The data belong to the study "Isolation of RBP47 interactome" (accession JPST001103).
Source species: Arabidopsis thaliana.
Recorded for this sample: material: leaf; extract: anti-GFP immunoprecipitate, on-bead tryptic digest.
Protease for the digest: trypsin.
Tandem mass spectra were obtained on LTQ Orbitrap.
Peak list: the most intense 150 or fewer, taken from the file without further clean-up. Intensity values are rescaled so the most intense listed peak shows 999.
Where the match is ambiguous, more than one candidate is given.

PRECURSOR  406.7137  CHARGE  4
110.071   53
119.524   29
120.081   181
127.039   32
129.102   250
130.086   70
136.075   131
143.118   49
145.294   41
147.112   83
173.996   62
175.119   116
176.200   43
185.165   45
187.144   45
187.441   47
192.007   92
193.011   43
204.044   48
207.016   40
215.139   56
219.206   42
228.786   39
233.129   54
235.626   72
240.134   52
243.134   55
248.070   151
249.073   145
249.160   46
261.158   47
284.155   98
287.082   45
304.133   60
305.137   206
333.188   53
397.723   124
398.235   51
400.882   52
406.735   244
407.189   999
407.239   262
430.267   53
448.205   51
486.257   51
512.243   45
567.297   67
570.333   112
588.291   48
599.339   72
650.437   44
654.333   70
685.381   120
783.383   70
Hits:
#1 LEKDLIEESPHSAR [high, 99%]
Modified residues: none | Molecular formula: C69H114N20O25 | Matched intensity: 17% | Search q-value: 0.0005 | Measured neutral mass: 1622.826 Da
Identified fragments: 175.12 -> y1, 333.19 -> y3, 235.63 -> y4++, 567.30 -> y5, 284.16 -> y5++, 654.33 -> y6, 783.38 -> y7, 243.13 -> b2, 486.26 -> b4, 599.34 -> b5, 448.21 -> y8-NH3++, 215.14 -> a2, 110.07 -> immonium H